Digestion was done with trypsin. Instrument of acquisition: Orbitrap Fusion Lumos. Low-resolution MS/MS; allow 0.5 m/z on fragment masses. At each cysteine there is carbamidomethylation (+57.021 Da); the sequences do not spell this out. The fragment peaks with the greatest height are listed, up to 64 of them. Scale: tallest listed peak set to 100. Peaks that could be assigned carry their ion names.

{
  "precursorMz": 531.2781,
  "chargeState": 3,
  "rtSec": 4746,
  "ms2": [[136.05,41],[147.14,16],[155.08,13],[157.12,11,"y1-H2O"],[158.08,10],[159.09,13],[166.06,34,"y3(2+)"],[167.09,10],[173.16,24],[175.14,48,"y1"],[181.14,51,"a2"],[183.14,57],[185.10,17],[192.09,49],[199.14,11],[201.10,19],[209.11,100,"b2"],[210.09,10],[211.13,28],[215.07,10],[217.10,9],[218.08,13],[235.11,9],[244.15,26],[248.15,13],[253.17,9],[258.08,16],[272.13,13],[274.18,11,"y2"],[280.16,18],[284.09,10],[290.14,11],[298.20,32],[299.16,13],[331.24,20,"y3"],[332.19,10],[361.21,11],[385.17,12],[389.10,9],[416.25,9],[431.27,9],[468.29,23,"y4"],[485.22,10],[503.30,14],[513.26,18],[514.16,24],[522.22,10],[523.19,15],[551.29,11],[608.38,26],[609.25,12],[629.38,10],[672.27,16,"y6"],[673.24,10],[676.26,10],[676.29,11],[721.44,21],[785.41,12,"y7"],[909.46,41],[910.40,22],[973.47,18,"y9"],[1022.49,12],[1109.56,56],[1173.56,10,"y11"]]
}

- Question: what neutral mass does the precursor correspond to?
  1590.812 Da. Working: subtract the proton mass 1.00728 from the m/z, then multiply by 3.

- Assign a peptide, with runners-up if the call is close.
    AHPLSLGMLGM[Oxidation]HGVR (95%)

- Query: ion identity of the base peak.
  m/z 209.11 = b2; the first 2 residues (AH), charge 1+.

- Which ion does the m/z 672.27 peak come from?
  m/z: 672.27 | Ion: y6 | Description: the last 6 residues (GMHGVR), charge 1+

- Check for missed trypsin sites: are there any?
  There are none.

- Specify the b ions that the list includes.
  b2.